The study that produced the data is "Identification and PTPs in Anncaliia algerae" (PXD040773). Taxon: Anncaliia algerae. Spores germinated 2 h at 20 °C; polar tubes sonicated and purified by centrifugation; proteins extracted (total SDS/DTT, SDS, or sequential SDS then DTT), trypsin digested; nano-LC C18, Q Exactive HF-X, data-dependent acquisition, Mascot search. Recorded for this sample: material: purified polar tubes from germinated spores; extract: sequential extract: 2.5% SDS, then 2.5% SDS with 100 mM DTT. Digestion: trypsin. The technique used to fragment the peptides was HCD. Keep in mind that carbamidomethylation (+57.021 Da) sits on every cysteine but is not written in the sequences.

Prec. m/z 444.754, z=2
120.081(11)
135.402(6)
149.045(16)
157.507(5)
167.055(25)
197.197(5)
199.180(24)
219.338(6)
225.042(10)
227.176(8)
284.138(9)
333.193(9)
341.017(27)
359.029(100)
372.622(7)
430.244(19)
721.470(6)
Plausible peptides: {"ILMTPWK": "high"}
Elemental formula: C43H69N9O9S | Monoisotopic mass: 887.4939 Da | Share of listed intensity explained: 20% | Source protein: Bromo domain-containing protein (H312_02738, A0A059EYC7) | Residues: 807-813 | Observed mass: 887.493 Da
Peaks accounted for:
a2 199.180
b2 227.176
y2 333.193
y3 430.244